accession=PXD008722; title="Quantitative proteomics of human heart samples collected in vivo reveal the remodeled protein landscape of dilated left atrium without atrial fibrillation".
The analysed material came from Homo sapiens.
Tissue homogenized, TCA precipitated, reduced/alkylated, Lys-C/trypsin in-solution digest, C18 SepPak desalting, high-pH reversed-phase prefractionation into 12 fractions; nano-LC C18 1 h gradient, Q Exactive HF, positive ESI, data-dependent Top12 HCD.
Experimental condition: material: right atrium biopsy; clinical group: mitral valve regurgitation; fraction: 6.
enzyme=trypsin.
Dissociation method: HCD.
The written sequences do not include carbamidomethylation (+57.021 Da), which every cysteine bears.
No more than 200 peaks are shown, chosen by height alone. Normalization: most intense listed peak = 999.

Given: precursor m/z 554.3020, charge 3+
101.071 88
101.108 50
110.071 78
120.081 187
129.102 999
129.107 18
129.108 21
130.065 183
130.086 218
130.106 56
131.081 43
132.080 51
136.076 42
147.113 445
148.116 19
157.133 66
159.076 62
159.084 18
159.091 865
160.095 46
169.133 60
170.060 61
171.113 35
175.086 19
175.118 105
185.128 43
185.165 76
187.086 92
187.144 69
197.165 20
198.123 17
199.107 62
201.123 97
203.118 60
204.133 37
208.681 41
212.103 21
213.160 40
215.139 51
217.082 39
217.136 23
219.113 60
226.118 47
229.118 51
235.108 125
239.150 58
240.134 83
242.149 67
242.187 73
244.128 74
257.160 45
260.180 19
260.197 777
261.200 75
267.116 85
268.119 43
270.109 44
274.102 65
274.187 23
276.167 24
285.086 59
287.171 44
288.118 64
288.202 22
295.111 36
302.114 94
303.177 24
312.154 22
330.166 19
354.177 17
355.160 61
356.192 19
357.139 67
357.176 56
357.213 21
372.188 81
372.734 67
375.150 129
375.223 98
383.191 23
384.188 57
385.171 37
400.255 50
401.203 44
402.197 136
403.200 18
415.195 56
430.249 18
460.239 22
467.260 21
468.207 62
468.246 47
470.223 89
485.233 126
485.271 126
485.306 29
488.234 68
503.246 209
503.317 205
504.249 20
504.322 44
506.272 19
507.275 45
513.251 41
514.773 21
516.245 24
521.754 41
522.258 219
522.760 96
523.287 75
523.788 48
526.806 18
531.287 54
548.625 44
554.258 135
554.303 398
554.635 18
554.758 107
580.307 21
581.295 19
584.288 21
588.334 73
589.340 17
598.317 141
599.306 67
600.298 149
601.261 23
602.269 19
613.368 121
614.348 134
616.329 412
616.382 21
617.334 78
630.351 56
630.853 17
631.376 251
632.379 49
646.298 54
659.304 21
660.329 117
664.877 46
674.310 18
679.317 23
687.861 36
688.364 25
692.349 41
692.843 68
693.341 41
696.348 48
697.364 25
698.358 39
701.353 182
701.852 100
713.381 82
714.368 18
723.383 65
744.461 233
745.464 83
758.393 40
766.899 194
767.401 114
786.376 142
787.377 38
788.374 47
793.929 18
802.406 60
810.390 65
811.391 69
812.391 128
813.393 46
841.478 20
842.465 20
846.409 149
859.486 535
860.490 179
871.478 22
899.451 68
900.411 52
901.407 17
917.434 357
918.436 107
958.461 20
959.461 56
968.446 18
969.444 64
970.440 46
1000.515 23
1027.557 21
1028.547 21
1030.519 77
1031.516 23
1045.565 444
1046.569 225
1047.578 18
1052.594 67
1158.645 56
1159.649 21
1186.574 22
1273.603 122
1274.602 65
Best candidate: KSADTLWDIQKDLK
Conf.: 99%
Theoretical neutral mass: 1659.8832 Da
Precursor mass error: +0.6 ppm
Matched intensity: 68%
Protein's organism: Homo sapiens
Measured neutral mass: 1659.884 Da
Residues whose order the peaks leave open: none
Ions assigned:
* 129.10 = y(1)-18
* 159.09 = immonium W
* 260.20 = y(2)
* 859.49 = y(7)
* 147.11 = y(1)
* 1045.57 = y(8)
* 616.33 = b(6)
* 554.30 = parent(3+)
* 917.43 = b(8)
* 631.38 = y(5)
* 744.46 = y(6)
* 1046.57 = y(8)+i
* 130.09 = y(1)-17
* 503.25 = b(5)
* 503.32 = y(4)
* 766.90 = y(13)(2+)
* 701.35 = b(12)(2+)
* 860.49 = y(7)+i
* 598.32 = b(6)-18
* 402.20 = b(4)
* 614.35 = y(5)-17
* 375.15 = int. SADT
* 485.27 = int. DIQK
* 485.23 = b(5)-18
* 613.37 = y(5)-18
* 767.40 = y(13)(2+)+i
* 918.44 = b(8)+i
* 701.85 = b(12)(2+)+i
* 375.22 = y(3)
* 201.12 = int. DI-28
* 302.11 = int. WD
* 101.07 = immonium Q
* 745.46 = y(6)+i
* 372.19 = int. QKD
* 617.33 = b(6)+i
* 1030.52 = b(9)
* 261.20 = y(2)+i
* 523.29 = y(8)(2+)
* 244.13 = int. KD
* 242.19 = y(2)-18
* 588.33 = a(6)
* 187.14 = int. TL-28
* 692.84 = b(12)-17(2+)
* 242.15 = int. IQ
* 599.31 = b(6)-17
* 372.73 = y(6)(2+)
* 274.10 = int. SAD
* 723.38 = y(12)(2+)
* 288.12 = int. ADT
* 159.08 = int. SA
* 199.11 = b(2)-17
* 802.41 = b(7)
* 384.19 = b(4)-18
* 1158.65 = y(9)
* 630.35 = y(10)(2+)
* 357.18 = int. DIQ
* 415.20 = int. LWD
* 900.41 = b(8)-17
* 215.14 = int. TL
* 229.12 = int. DI
* 101.11 = a(1)
* 632.38 = y(5)+i
* 523.79 = y(8)(2+)+i
* 160.10 = immonium W+i
* 257.16 = int. QK
* 287.17 = b(3)
* 270.11 = int. ADT-18
* 504.32 = y(4)+i
* 401.20 = int. ADTL
* 548.63 = parent-17(3+)
* 131.08 = int. SA-28
* 693.34 = b(12)-17(2+)+i
* 692.35 = b(12)-18(2+)
* 758.39 = y(13)-17(2+)
* 217.08 = int. DT
* 385.17 = b(4)-17
* 687.86 = y(11)(2+)
* 485.31 = y(4)-18
* 688.36 = y(11)(2+)+i
* 516.25 = int. DTLW
* 1031.52 = b(9)+i
* 312.15 = int. DTL-18
* 1028.55 = y(8)-17
* 514.77 = y(8)-17(2+)
* 1027.56 = y(8)-18
* 357.21 = y(3)-18
* 1159.65 = y(9)+i
* 841.48 = y(7)-18
* 504.25 = b(5)+i
* 842.47 = y(7)-17
* 148.12 = y(1)+i
* 330.17 = int. DTL
* 554.64 = parent(3+)+i
* 403.20 = b(4)+i
* 430.25 = y(7)(2+)
* 1047.58 = y(8)+2i
* 901.41 = b(8)-17+i
* 589.34 = a(6)+i
* 630.85 = y(10)(2+)+i
* 198.12 = b(2)-18